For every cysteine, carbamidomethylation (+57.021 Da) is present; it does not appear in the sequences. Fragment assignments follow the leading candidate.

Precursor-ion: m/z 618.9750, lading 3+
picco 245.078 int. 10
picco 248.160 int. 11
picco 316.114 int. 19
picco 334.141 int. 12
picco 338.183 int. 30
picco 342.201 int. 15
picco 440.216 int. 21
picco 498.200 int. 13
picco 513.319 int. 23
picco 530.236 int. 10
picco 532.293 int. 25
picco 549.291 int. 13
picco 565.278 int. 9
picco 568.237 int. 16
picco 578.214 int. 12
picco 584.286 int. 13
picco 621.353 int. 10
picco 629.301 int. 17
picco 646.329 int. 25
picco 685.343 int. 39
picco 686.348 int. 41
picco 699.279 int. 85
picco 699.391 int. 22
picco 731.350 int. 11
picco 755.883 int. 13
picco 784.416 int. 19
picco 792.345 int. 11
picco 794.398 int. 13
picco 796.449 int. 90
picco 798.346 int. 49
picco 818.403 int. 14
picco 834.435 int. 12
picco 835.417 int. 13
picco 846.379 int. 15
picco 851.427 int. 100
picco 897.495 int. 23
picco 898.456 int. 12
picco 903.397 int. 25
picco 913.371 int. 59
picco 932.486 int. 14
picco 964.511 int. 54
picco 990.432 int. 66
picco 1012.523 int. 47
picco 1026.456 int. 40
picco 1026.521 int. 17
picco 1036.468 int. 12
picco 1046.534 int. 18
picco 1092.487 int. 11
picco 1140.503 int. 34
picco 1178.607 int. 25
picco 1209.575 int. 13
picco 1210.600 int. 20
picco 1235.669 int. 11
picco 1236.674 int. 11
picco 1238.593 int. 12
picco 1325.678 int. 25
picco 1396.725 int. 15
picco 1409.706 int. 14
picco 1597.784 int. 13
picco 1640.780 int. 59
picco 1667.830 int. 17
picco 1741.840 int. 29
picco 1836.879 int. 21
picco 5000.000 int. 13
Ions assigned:
248.160 y2
549.291 y5
686.348 y6
932.486 y8
1046.534 y9
1209.575 y10
1409.706 y12
755.883 y13 2+
1597.784 y14
646.329 b6
846.379 b15-NH3 2+
Possible peptides:
1) WASTSIYNFVHSVDTK	90%
Modified residues: none
Monoisotopic mass: 1853.8948 Da
Precursor mass error: +4.5 ppm
Share of listed intensity explained: 12%
Neutral mass: 1853.903 Da
Order not shown by the fragments: W1-A2, S5-I6, F9-V10, S12-D14, T15-K16

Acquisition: The biological material was derived from Adineta vaga. Sample details: material: whole animal soluble protein extract. Protein cleavage by trypsin. Data acquired on timsTOF Pro.